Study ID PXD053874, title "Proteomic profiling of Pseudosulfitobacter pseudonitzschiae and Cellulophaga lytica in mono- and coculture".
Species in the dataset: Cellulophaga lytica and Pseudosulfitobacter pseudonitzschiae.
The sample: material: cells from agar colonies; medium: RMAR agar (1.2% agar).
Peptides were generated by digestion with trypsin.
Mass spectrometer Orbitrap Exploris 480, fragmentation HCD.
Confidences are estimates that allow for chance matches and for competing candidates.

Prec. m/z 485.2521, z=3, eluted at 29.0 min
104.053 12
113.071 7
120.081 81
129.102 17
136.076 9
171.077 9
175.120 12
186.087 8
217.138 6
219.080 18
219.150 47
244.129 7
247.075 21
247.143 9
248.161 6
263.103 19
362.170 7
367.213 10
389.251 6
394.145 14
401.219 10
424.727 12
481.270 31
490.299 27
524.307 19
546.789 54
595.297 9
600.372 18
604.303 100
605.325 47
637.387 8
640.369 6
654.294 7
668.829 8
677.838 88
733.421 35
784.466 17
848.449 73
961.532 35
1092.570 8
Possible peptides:
#1 VFDMLDKDTTLR (99%)
Formula: C63H104N16O21S; Bond coverage: 10 of 11; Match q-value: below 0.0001; Source protein: 2-amino-3-ketobutyrate coenzyme A ligase (kbl, F0RGP3); Organism: Cellulophaga lytica; Observed mass: 1452.734 Da
Matched peaks:
104.053 12 immonium M
113.071 7 n/a
120.081 81 immonium F
129.102 17 n/a
136.076 9 n/a
171.077 9 n/a
175.120 12 y1
186.087 8 n/a
217.138 6 n/a
219.080 18 int DM-CO
219.150 47 a2
244.129 7 int DK
247.075 21 int DM
247.143 9 b2
248.161 6 n/a
263.103 19 int FD
362.170 7 b3
367.213 10 y6++
389.251 6 y3
394.145 14 int FDM
401.219 10 n/a
424.727 12 y7++
481.270 31 y8++
490.299 27 y4
524.307 19 n/a
546.789 54 y9++
595.297 9 y10-H2O++
600.372 18 n/a
604.303 100 y10++
605.325 47 y5
637.387 8 n/a
640.369 6 n/a
654.294 7 n/a
668.829 8 y11-H2O++
677.838 88 y11++
733.421 35 y6
784.466 17 n/a
848.449 73 y7
961.532 35 y8
1092.570 8 y9